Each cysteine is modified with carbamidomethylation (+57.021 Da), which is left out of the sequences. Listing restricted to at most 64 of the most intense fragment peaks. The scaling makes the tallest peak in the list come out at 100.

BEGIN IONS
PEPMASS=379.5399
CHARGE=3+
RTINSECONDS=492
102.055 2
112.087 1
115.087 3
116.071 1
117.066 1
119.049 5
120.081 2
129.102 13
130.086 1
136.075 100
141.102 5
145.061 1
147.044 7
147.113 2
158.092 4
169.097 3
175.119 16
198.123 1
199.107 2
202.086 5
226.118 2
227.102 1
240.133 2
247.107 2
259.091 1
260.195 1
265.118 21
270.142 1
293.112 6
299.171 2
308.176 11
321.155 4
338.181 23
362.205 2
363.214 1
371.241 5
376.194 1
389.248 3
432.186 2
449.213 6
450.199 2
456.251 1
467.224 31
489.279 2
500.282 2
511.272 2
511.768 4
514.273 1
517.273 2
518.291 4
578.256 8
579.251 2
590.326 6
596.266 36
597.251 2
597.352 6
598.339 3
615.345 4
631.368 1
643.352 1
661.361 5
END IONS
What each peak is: 102.055 immonium E, 112.087 immonium R-NH3, 158.092 y1-NH3, 175.119 y1, 198.123 a2, 226.118 b2, 299.171 y5++, 363.214 y6++, 371.241 y3, 456.251 y8++, 500.282 y4, 511.272 y9-H2O++, 511.768 y9-NH3++
Peptide: PQGEKPEPVR
Confidence: 0.75

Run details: Sample source (organism): Arabidopsis thaliana. Sample conditions: material: anthers; time: flower stage 12-15; genotype: QQS overexpression (35S:QQS-GFP); extract: anti-GFP immunoprecipitation. Peptides were produced with trypsin as the protease. How were the spectra acquired? On LTQ, using HCD.